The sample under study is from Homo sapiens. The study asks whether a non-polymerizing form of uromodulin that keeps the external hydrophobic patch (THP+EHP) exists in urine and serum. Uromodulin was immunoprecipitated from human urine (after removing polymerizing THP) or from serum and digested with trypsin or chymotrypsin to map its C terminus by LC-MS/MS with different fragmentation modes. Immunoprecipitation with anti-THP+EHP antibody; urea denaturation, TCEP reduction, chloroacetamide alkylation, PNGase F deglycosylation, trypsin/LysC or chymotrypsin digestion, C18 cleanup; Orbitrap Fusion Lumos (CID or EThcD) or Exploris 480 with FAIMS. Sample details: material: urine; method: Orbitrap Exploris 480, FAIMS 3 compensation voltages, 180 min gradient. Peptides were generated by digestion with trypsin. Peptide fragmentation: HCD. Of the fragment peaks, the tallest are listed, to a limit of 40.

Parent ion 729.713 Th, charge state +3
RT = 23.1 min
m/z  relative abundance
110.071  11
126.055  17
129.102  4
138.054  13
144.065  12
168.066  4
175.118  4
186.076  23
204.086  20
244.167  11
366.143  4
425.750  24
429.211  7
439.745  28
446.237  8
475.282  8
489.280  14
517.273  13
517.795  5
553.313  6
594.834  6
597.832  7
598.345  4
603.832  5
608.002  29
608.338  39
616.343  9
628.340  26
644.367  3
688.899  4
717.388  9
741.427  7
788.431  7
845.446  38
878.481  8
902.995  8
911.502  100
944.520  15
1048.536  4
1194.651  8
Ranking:
1. KRVEDLHVGATVAPSSR + O-linked sugar of composition HexNAc1Hex1 (+365.132 Da) (site open) (90%)
Assigned peaks: y(1)+ 175.118 | y(4)+ 446.237 | y(5)+ 517.273 | y(6)+ 616.343 | y(7)+ 717.388 | y(8)+ 788.431 | y(9)+ 845.446 | y(10)+ 944.520 | y(12)+ 1194.651 | y(12)++ 597.832 | b(5)+ 628.340 | b(6)+ 741.427 | b(7)+ 878.481 | b(7)++ 439.745 | b(8)++ 489.280 | b(9)++ 517.795 | b(10)++ 553.313 | b(11)++ 603.832 | b(13)++ 688.899 | y(4)-NH3+ 429.211 | b(11)-H2O++ 594.834 | b(12)-H2O++ 644.367 | ox HexNAc fragment 138.054 | ox HexNAc fragment 144.065 | ox HexNAc-2H2O 168.066 | ox HexNAc-H2O 186.076 | ox HexNAc 204.086 | ox HexHexNAc 366.143 | Y0+++ 608.002 | Y0++ 911.502 | immonium H 110.071 | Y0+++ M+1 608.338